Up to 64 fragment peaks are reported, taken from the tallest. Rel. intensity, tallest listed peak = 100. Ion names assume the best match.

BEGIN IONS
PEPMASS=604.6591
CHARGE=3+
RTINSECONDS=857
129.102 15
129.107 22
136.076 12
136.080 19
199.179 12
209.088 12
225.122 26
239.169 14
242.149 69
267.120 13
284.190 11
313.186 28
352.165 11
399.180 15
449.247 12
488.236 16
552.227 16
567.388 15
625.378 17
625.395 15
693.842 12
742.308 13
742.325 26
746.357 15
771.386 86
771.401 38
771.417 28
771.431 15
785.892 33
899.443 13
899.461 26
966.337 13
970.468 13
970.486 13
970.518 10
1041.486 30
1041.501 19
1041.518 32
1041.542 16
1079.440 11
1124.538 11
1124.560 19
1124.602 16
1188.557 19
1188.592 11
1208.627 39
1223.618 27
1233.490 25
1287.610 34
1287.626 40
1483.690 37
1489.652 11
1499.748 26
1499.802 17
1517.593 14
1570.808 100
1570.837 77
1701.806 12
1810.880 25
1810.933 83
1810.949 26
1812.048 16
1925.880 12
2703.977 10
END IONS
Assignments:
- 1570.808: y15
- 771.386: y7
- 242.149: b2
- 1287.626: y12
- 1041.518: y10
- 313.186: b3
- 771.417: b15-H2O++
- 1223.618: y12-CH4SO
- 225.122: b2-NH3
- 1188.557: y11
- 1124.560: y11-CH4SO
- 771.431: b7
- 899.443: y8
- 970.486: y9
- 693.842: y13++
- 136.076: immonium Y
Candidate peptides:
#1 LQALVVM[+15.9949]AAQPRHAGAY [0.99]
Formula: C80H130N24O22S; Calculated mass: 1810.9512 Da; Error: +2.3 ppm; Intensity explained: 35%; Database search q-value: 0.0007; From protein: Semaphorin-4C (SEMA4C, Q9C0C4); Species: Homo sapiens; Precursor neutral mass: 1810.955 Da

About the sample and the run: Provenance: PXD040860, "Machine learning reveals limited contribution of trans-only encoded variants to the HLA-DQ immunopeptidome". Source organism: Homo sapiens. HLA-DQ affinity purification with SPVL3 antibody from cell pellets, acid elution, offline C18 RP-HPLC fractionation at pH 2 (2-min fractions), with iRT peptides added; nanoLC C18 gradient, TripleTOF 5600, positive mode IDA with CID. Data were acquired on peptides that had not been treated with a protease. Which instrument? TripleTOF 5600.